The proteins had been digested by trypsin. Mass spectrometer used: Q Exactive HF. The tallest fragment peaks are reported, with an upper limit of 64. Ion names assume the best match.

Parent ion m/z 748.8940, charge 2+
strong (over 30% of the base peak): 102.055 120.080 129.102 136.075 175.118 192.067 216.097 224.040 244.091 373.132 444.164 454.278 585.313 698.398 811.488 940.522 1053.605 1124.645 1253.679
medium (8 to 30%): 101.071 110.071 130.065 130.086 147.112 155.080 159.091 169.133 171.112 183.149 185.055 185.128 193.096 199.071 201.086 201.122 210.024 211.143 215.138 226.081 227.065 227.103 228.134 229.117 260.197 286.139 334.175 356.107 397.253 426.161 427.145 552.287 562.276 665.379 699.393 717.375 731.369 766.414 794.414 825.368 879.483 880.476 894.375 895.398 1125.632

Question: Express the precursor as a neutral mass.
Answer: Multiplying (m/z − 1.00728) by 2 gives a neutral mass of 1495.773 Da.

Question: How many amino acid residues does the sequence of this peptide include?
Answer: Length: 13 residues.

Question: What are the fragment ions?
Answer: 147.112 = y1 +K; 260.197 = y2 +L; 397.253 = y3 +H; 454.278 = y4 +G; 585.313 = y5 +M; 698.398 = y6 +L; 811.488 = y7 +L; 940.522 = y8 +E; 1053.605 = y9 +L; 1124.645 = y10 +A; 1253.679 = y11 +E; 244.091 = b2 +NE; 373.132 = b3 +E; 444.164 = b4 +A; 129.102 = y1-H2O; 130.086 = y1-NH3; 226.081 = b2-H2O; 227.065 = b2-NH3; 356.107 = b3-NH3; 426.161 = b4-H2O; 427.145 = b4-NH3; 216.097 = a2; 185.128 = internal AL; 201.086 = internal EA; 102.055 = imm(E); 110.071 = imm(H)

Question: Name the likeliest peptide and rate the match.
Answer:
1. NEEALELLMGHLK (prob. 99%)

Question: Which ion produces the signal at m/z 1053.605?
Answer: The ion y9 gives the peak at m/z 1053.605; it corresponds to the last 9 residues (LELLMGHLK), charge 1+.

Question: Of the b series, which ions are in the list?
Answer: b2, b3 and b4.

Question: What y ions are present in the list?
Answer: y1, y2, y3, y4, y5, y6, y7, y8, y9, y10 and y11.